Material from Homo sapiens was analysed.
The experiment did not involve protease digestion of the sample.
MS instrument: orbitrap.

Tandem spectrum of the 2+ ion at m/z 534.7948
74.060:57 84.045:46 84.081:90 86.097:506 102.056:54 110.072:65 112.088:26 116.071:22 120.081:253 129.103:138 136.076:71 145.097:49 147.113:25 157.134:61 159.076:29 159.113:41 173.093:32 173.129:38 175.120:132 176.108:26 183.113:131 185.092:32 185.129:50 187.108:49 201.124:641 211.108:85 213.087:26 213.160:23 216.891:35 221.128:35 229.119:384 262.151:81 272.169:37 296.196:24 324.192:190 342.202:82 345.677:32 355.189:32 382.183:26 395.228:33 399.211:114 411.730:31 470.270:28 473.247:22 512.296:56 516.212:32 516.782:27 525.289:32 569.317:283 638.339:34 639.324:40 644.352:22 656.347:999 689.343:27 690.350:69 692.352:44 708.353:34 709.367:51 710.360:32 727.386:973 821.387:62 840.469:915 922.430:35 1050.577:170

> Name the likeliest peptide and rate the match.
EVLASGLHSR - very high

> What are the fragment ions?
m/z 84.045: imm(E-H2O)
m/z 86.097: imm(L/I)
m/z 102.056: a1
m/z 110.072: imm(H)
m/z 112.088: imm(R-NH3)
m/z 157.134: int LA-CO
m/z 159.076: int AS
m/z 175.120: y1
m/z 185.129: int LA
m/z 201.124: a2
m/z 211.108: b2-H2O
m/z 213.160: int VL
m/z 229.119: b2
m/z 262.151: y2
m/z 324.192: b3-H2O
m/z 342.202: b3
m/z 355.189: y7-H2O²⁺
m/z 382.183: y3-NH3
m/z 395.228: b4-H2O
m/z 399.211: y3
m/z 411.730: y8-H2O²⁺
m/z 470.270: y9²⁺
m/z 512.296: y4
m/z 569.317: y5
m/z 638.339: y6-H2O
m/z 639.324: y6-NH3
m/z 656.347: y6
m/z 710.360: y7-NH3
m/z 727.386: y7
m/z 840.469: y8

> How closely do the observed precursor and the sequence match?
The calculated m/z comes out at 534.7935, for an error of +2.5 ppm.

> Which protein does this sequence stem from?
Vacuolar protein sorting-associated protein 45 (VPS45, Q9NRW7), residues 546 to 555.